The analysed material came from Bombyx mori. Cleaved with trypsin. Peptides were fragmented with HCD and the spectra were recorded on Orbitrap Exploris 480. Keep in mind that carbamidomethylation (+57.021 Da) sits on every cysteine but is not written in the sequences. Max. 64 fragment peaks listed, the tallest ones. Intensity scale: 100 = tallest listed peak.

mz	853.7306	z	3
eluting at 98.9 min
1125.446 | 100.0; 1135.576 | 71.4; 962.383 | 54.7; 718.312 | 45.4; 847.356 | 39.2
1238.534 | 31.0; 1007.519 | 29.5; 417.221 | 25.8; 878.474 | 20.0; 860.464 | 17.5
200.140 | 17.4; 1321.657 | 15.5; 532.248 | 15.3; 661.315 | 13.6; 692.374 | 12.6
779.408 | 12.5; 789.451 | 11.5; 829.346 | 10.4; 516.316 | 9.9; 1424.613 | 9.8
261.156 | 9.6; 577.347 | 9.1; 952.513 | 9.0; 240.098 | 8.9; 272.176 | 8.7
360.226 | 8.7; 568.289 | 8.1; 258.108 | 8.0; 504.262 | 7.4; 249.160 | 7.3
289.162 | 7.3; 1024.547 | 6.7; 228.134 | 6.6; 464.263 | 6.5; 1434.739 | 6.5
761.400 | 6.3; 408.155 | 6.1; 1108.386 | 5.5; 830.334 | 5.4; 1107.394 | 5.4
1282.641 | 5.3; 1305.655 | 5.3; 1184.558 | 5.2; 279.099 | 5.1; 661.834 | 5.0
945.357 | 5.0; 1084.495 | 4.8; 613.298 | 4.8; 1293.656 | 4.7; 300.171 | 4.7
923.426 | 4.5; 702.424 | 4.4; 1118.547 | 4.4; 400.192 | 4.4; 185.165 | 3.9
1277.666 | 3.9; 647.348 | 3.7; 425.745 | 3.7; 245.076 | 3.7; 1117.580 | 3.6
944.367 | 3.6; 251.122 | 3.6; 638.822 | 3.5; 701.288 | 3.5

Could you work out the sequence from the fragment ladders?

Converting the precursor at m/z 853.7306 (3+) to neutral mass gives 2558.170 Da.

Beginning at water plus a proton (19.018), read the y ions from the C-terminus:
y2 289.162: +270.144 = possibly N + R (order not shown)
y3 417.221: +128.059 = Q
y4 532.248: +115.027 = D
y? 718.312: +186.064 = possibly W, or A + D, or E + G (order not shown)
y? 847.356: +129.044 = E
y? 962.383: +115.027 = D
y? 1125.446: +163.063 = Y
y? 1238.534: +113.088 = L/I
y? 1424.613: +186.079 = W
From: last y ion; to: whole peptide (MH+); difference: 1134.56 = an open gap

b series, reading in from the N-terminus, initial value a proton (1.007):
b? 464.263: +463.256 = an open gap
b? 577.347: +113.084 = L/I
b? 692.374: +115.027 = D
b? 779.408: +87.034 = S
b? 878.474: +99.066 = V
b? 1007.519: +129.045 = E
b? 1135.576: +128.057 = Q
b? 1321.657: +186.081 = W
b? 1434.739: +113.082 = L/I

Putting the steps together: [463.256]LDSVEQWLYDE[186.064]DQ[270.144]. This is not a full sequence. L is written for L/I.

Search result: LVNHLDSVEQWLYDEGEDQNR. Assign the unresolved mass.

463.256 Da is LVNH, whose residues add up to 463.254.
186.064 Da is GE, whose residues add up to 186.064.
270.144 Da is NR, whose residues add up to 270.144.
Its calculated mass is 2558.167 Da, and the precursor gives 2558.170.

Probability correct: 99%
Assignments:
m/z 289.162: y2
m/z 417.221: y3
m/z 532.248: y4
m/z 718.312: y6
m/z 847.356: y7
m/z 962.383: y8
m/z 1125.446: y9
m/z 1238.534: y10
m/z 1424.613: y11
m/z 464.263: b4
m/z 577.347: b5
m/z 692.374: b6
m/z 779.408: b7
m/z 878.474: b8
m/z 1007.519: b9
m/z 504.262: b9^2+
m/z 1135.576: b10
m/z 568.289: b10^2+
m/z 1321.657: b11
m/z 1434.739: b12
m/z 400.192: y3-NH3
m/z 701.288: y6-NH3
m/z 829.346: y7-H2O
m/z 830.334: y7-NH3
m/z 944.367: y8-H2O
m/z 945.357: y8-NH3
m/z 761.400: b7-H2O
m/z 860.464: b8-H2O
m/z 1118.547: b10-NH3
m/z 185.165: a2
m/z 1293.656: a11
m/z 240.098: int(EQ-H2O)
m/z 245.076: int(DE)
m/z 258.108: int(EQ)
m/z 272.176: int(WL-CO)
m/z 279.099: int(YD)
m/z 300.171: int(WL)
Further peaks fit a co-eluting peptide: NIDGNVGFMDTLSNQYSSVGVVNK (3+, m/z 853.41): b2 228.134, y2 261.156, y3 360.226, y5 516.316, b6 613.298, y8 789.451, y9 952.513